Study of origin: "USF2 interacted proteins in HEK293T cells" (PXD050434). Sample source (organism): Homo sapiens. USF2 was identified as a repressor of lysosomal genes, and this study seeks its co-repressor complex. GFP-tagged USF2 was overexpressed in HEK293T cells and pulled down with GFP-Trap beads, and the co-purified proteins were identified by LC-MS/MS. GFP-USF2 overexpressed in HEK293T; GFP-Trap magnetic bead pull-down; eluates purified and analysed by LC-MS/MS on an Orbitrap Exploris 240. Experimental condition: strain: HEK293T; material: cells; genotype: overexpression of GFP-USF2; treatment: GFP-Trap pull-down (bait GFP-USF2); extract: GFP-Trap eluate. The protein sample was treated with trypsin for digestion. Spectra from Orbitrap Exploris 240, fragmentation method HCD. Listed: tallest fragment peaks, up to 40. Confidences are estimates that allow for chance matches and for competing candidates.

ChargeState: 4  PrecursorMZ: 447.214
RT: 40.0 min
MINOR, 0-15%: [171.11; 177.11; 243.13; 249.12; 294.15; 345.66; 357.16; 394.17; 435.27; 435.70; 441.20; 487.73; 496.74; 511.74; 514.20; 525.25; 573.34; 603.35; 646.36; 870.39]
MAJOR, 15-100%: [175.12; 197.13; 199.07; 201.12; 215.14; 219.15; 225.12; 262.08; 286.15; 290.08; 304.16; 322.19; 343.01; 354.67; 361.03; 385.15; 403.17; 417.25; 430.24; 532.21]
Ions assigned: 171.11 [int GI], 175.12 [y1], 215.14 [a2], 225.12 [b2-18], 243.13 [b2], 286.15 [y2-18], 290.08 [int C(+57.02)E], 304.16 [y2], 385.15 [b3-18], 403.17 [b3], 417.25 [y3], 435.70 [y7^2+], 511.74 [y9-18^2+], 514.20 [b4-18], 532.21 [b4], 603.35 [y5], 870.39 [y7]
ID: EIC(+57.02)ELTGIDQSVLER with an aluminium ion in place of three protons (+23.958 Da) (unlocalised)
Confidence in the match: 0.90
Alternative assignments: none
Protein: Unconventional myosin-Ib (MYO1B, O43795)
Position in protein: 308-322
Protein's organism: Homo sapiens